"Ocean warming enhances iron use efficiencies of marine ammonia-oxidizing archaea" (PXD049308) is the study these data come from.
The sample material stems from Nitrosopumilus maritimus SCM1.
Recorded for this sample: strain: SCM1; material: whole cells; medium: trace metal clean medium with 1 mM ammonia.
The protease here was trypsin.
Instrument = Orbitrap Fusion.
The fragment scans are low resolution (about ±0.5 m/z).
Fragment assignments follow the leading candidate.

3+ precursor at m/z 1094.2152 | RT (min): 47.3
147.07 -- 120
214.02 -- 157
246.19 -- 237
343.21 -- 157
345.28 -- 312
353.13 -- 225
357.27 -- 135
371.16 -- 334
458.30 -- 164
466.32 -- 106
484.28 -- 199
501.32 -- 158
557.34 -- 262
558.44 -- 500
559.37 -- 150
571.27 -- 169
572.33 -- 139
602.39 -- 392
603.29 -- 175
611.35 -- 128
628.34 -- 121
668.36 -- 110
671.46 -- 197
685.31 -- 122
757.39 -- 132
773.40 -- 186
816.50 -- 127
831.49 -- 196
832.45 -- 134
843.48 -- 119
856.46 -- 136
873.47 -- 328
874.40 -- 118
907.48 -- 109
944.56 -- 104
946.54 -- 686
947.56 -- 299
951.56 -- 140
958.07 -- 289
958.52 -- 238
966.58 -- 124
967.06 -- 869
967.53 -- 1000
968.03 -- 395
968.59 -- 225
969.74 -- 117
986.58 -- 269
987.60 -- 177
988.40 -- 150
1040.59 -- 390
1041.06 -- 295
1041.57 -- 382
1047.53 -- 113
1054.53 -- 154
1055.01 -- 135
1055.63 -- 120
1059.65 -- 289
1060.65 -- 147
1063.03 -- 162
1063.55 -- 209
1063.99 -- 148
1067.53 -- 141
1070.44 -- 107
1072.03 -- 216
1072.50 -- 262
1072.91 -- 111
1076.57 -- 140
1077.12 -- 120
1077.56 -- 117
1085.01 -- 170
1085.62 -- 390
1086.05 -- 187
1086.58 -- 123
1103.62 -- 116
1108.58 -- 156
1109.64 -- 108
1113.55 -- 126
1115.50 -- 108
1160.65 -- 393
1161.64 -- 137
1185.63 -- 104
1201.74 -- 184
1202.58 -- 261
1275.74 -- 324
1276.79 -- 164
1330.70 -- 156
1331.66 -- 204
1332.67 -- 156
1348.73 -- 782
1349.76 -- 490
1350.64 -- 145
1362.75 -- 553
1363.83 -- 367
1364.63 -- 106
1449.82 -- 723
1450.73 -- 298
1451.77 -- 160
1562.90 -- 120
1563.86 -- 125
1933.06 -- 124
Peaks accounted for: 147.07 = y_1; 246.19 = y_2; 345.28 = y_3; 501.32 = y_5; 558.44 = y_6; 671.46 = y_7; 831.49 = y_8; 946.54 = y_9; 1059.65 = y_10; 1160.65 = y_11; 1275.74 = y_12; 1362.75 = y_13; 1449.82 = y_14; 1562.90 = y_15; 1933.06 = y_19; 967.06 = y_19 2+; 1040.59 = y_20 2+; 458.30 = b_4; 557.34 = b_5; 685.31 = b_6; 343.21 = b_6 2+; 873.47 = b_8; 986.58 = b_9; 1201.74 = b_11; 1348.73 = b_12; 958.07 = y_19-H2O 2+; 668.36 = b_6-NH3; 856.46 = b_8-NH3; 1330.70 = b_12-H2O; 1331.66 = b_12-NH3; 907.48 = b_17-H2O 2+; 559.37 = y_6 isotope; 832.45 = y_8 isotope; 874.40 = b_8 isotope; 947.56 = y_9 isotope; 987.60 = b_9 isotope; 1060.65 = y_10 isotope; 1161.64 = y_11 isotope; 1276.79 = y_12 isotope; 1332.67 = b_12-NH3 isotope; 1349.76 = b_12 isotope; 1363.83 = y_13 isotope; 1450.73 = y_14 isotope; 1563.86 = y_15 isotope
Peptide call: DKDVVQSTLSQFPGSELSSDTIDC[Carbamidomethyl]LGGVVVK - secure
Modifications: carbamidomethylation on C24; Formula: C140H230N36O52S; Theoretical neutral mass: 3279.6181 Da; Precursor error: +1.7 ppm; Share of listed intensity explained: 54%; Backbone bonds with an ion: 21 of 30; Source protein: A-type ATP synthase subunit E (atpE, A9A2R1); Protein positions: 133-163; Species: Nitrosopumilus maritimus